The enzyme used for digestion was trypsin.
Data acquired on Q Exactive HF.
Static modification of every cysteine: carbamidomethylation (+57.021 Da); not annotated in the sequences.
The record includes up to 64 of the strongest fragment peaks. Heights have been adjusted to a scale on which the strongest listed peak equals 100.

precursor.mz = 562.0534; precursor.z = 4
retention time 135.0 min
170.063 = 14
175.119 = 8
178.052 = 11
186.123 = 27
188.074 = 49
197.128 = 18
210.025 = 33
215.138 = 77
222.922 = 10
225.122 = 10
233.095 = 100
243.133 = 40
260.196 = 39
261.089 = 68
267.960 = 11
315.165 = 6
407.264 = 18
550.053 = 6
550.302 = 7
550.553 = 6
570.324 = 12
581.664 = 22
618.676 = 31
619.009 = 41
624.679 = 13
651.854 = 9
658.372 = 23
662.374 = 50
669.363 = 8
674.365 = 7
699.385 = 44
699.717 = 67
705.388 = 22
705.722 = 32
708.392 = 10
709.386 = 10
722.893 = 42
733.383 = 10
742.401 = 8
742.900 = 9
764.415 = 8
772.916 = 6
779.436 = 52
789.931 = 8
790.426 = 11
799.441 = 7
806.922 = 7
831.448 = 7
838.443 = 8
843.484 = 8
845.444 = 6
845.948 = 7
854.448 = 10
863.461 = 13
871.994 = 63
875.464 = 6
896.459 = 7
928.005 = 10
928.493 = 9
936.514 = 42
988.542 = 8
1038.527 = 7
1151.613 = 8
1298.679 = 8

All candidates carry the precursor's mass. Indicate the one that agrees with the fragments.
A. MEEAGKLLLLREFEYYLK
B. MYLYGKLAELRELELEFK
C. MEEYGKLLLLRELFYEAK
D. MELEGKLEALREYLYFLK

MELEGKLEALREYLYFLK, labeled D. Matching the b and y ions to the spectrum gives 4 for A, 1 for B, 3 for C and 15 for D.

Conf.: almost certain, 99%
Matched peaks: 186.123 is internal-GK; 215.138 is internal-EL-28; 225.122 is internal-EL-18; 233.095 is a2; 243.133 is internal-EL; 260.196 is y2; 261.089 is b2; 315.165 is internal-EGK; 407.264 is y3; 570.324 is y4; 581.664 is y14^3+; 624.679 is y15^3+; 658.372 is y10^2+; 662.374 is y16^3+; 705.388 is y17^3+; 705.722 is y17^3+ isotope; 722.893 is y11^2+; 779.436 is y12^2+; 838.443 is b14^2+; 843.484 is y13^2+; 871.994 is y14^2+; 928.005 is y15-17^2+; 936.514 is y15^2+